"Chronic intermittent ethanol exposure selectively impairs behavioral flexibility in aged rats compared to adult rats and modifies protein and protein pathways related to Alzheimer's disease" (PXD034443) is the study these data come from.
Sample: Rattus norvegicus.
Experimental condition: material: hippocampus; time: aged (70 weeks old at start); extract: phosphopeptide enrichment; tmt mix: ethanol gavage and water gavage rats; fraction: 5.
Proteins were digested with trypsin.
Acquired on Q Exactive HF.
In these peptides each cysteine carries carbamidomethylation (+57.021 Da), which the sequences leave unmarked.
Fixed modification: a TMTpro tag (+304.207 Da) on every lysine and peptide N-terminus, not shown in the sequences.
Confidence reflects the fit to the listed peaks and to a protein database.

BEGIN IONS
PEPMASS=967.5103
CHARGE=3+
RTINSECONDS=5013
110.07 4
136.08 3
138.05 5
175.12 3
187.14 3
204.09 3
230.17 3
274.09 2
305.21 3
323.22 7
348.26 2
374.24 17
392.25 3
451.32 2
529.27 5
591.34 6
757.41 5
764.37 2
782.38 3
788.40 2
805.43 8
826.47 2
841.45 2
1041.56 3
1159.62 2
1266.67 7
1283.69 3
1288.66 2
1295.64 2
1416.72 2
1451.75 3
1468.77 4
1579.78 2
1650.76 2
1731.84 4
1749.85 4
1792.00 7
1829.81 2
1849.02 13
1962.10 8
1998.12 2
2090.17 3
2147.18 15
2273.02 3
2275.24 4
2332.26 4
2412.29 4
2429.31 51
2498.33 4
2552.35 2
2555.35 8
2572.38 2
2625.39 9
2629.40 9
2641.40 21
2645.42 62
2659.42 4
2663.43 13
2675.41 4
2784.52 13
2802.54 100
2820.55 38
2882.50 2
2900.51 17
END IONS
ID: S[Phospho]PGQGQLGPLLGQPQPRPPPQGGPR 0.99
Formula: C118[13C]7H204N37[15N]2O38P; Calculated mass: 2899.5143 Da; Error: -1.8 ppm; Bonds covered: 12 of 24; Protein: Synapsin-3 (Syn3, O70441); Position in protein: 418-442; Protein's organism: Rattus norvegicus; Stretches of unproven order: P9-L11, G12-Q13, P14-R17, P18-P24
Ion assignments:
- 2429.31: y24
- 2900.51: p
- 2147.18: y21
- 1849.02: y18
- 1962.10: y19
- 805.43: y8
- 1792.00: y17
- 1266.67: y12-NH3
- 2332.26: y23
- 2412.29: y24-NH3
- 1468.77: y14
- 2275.24: y22
- 2090.17: y20
- 1283.69: y12
- 1451.75: y14-NH3
- 1041.56: y10-NH3
- 305.21: cleaved tag
- 175.12: y1
- 841.45: b6-H3PO4
- 788.40: y8-NH3
- 1998.12: b17-H3PO4